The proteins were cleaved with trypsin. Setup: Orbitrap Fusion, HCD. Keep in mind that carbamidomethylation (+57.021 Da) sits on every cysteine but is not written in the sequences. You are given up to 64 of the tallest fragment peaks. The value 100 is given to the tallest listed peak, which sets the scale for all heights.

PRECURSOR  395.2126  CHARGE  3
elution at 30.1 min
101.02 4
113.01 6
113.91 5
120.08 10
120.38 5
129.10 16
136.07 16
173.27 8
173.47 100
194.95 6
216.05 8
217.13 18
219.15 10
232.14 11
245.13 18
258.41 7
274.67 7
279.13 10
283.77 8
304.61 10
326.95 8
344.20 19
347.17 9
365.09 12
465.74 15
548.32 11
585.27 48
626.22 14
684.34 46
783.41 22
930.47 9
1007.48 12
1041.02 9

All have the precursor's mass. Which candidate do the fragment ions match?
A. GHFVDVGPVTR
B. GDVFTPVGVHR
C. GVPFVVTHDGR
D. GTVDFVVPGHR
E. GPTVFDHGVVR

Candidate C. Matched fragment ions of the b and y series: 0 for A, 0 for B, 7 for C, 0 for D and 0 for E.

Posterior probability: 99%
Fragment annotation: 120.08: imm(F), 129.10: a(2), 232.14: y(2), 344.20: internal VPF, 347.17: y(3), 465.74: y(8)²⁺, 585.27: y(5), 684.34: y(6), 783.41: y(7), 930.47: y(8)